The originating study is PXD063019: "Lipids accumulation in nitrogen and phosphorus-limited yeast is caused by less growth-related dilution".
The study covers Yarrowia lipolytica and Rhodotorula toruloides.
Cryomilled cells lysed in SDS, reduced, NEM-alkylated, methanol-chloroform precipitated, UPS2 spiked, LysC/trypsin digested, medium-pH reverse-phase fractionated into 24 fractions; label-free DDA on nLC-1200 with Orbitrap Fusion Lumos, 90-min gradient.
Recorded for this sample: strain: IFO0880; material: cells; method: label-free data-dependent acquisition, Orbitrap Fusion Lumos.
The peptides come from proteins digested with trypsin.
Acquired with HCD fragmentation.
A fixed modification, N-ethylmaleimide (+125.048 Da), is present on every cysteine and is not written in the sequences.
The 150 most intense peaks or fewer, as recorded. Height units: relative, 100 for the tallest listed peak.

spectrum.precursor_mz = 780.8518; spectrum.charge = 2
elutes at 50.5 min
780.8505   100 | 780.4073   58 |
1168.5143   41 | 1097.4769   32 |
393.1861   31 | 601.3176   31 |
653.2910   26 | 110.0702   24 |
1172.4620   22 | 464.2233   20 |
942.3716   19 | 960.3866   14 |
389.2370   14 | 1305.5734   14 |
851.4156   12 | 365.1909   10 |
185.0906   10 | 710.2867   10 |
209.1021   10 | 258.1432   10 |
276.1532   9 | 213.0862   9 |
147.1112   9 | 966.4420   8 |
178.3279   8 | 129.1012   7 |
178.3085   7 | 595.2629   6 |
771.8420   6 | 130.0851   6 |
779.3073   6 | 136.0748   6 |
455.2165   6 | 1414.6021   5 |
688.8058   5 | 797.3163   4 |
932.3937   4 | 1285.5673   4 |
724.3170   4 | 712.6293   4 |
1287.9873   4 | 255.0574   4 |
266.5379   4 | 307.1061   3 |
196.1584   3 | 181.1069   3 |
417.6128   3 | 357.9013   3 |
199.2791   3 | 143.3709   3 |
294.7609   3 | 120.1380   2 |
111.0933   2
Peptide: [Acetyl]-AAAHAMDSYPDLEK (99%)
Modifications: acetylation on the N-terminus; Calculated mass: 1559.6926 Da; Share of listed intensity explained: 81%; Bond coverage: 12 of 13; Protein's organism: Rhodotorula toruloides; Precursor neutral mass: 1559.689 Da; Residues the ladder does not order: P10-D11
Matched peaks: 780.8505 (precursor++); 1168.5143 (y10+); 1097.4769 (y9+); 393.1861 (b4+); 601.3176 (y5+); 653.2910 (y11++); 110.0702 (imm(H)); 1172.4620 (b11+); 464.2233 (b5+); 942.3716 (b9-H2O+); 960.3866 (b9+); 389.2370 (y3+); 1305.5734 (y11+); 851.4156 (y7+); 365.1909 (a4+); 185.0906 (b2+); 710.2867 (b7+); 209.1021 (internal AH); 258.1432 (y2-H2O+); 276.1532 (y2+); 213.0862 (internal PD); 147.1112 (y1+); 966.4420 (y8+); 129.1012 (y1-H2O+); 595.2629 (b6+); 771.8420 (precursor-H2O++); 130.0851 (y1-NH3+); 136.0748 (imm(Y)); 1414.6021 (b13+); 688.8058 (y12++); 797.3163 (b8+); 932.3937 (a9+); 1285.5673 (b12+); 724.3170 (y13++); 181.1069 (internal AH-CO)